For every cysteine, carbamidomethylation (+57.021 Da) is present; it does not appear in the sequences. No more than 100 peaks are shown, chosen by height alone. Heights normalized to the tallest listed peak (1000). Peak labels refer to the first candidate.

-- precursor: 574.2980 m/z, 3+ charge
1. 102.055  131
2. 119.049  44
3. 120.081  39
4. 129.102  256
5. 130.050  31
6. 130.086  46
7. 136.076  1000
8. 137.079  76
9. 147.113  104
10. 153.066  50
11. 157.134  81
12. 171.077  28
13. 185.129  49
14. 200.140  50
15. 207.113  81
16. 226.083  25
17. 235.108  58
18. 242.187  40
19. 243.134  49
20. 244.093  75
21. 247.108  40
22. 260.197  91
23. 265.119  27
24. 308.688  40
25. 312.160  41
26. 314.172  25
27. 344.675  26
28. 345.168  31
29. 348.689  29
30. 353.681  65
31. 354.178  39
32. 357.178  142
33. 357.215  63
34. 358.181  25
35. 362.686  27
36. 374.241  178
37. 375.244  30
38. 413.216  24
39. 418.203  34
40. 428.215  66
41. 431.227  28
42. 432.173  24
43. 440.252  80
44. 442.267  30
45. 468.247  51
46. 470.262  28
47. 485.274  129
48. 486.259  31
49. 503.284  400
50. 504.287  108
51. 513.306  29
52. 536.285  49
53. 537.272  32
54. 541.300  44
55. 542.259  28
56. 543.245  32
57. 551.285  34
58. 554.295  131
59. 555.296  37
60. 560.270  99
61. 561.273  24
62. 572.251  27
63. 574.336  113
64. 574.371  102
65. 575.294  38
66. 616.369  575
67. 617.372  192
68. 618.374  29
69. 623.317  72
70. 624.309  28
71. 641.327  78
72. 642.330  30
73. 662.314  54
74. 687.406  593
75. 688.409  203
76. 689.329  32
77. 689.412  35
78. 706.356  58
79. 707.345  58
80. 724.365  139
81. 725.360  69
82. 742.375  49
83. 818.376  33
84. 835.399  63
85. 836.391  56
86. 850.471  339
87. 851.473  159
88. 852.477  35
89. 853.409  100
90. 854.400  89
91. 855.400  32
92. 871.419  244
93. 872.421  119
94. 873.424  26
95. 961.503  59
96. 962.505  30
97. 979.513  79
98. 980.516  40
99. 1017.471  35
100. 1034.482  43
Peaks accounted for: y1 147.113, y2 260.197, y3 374.241, y4 503.284, y5 616.369, y5++ 308.688, y6 687.406, y7 850.471, y8 979.513, b3 312.160, b4 440.252, b5 554.295, b6 641.327, b7 742.375, b8 871.419, b9 1034.482, y1-H2O 129.102, y1-NH3 130.086, y2-H2O 242.187, y3-NH3 357.215, y4-H2O 485.274, y4-NH3 486.259, y8-H2O 961.503, b5-H2O 536.285, b5-NH3 537.272, b6-H2O 623.317, b7-H2O 724.365, b7-H2O++ 362.686, b8-H2O 853.409, b8-NH3 854.400, a2 171.077, int AI-CO 157.134, int AI 185.129, int YA-CO 207.113, int EN-H2O 226.083, int YA 235.108, int IE 243.134, int EN 244.093, int AIE 314.172, int IEN 357.178, int AIEN 428.215, int KNST 431.227, int NSTE 432.173, int IENL 470.262, imm. E 102.055, imm. Y 136.076, imm. Y isotope 137.079, int IEN isotope 358.181, y3 isotope 375.244, y4 isotope 504.287, b5 isotope 555.296, y5 isotope 617.372, y5 2nd isotope 618.374, b6 isotope 642.330, y6 isotope 688.409, y6 2nd isotope 689.412, b7-H2O isotope 725.360, y7 isotope 851.473, y7 2nd isotope 852.477, b8-NH3 isotope 855.400, b8 isotope 872.421, b8 2nd isotope 873.424, y8-H2O isotope 962.505, y8 isotope 980.516
Possible sequences:
- [Glu->pyro-Glu]-ESIKNSTEYAIENLK | near certain, 99%
Intensity explained: 82%
Cleavages seen: 12 of 14
Precursor neutral mass: 1719.872 Da
Order not fixed by the main ion series: E1-I3

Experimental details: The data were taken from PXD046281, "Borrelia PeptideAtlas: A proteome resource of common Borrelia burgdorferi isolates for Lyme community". The sample originates from Borreliella burgdorferi. Recorded for this sample: run type: fraction series; strain: B31-5A4; extract: total proteome, high pH reversed-phase fractionation; fraction: fraction 12.